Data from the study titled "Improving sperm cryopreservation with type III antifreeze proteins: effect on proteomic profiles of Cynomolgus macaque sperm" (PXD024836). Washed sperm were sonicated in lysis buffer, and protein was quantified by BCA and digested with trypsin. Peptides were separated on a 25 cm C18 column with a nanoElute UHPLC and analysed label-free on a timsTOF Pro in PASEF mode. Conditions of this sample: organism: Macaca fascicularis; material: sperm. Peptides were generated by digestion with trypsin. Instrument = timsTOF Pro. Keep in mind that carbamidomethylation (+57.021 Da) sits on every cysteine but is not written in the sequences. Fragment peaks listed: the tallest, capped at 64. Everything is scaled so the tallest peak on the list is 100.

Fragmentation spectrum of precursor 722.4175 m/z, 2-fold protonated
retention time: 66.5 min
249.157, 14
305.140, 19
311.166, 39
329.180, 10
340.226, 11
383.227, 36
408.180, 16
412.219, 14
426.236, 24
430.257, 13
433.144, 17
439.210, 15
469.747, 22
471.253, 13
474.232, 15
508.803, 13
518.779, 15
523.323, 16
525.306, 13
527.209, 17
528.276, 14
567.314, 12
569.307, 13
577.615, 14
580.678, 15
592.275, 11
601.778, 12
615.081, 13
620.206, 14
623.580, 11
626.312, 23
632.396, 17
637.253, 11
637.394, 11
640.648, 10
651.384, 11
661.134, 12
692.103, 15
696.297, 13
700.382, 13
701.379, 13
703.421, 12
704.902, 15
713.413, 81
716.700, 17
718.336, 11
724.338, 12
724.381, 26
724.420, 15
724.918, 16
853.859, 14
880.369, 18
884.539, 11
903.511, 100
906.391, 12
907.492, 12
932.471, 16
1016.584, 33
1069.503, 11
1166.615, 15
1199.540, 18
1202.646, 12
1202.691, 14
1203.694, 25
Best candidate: QISVLEAATASILK, highly likely
Chemical formula: C64H114N16O21; Mass error: -9.7 ppm; Matched intensity: 32%; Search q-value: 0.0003; Precursor neutral mass: 1442.820 Da
Explained peaks:
903.51,y9
713.41,precursor-H2O++
311.17,b3-H2O
1016.58,y10
724.38,b7-NH3
632.40,y6
523.32,b5-H2O
1202.69,y12
508.80,y10++
703.42,y7
329.18,b3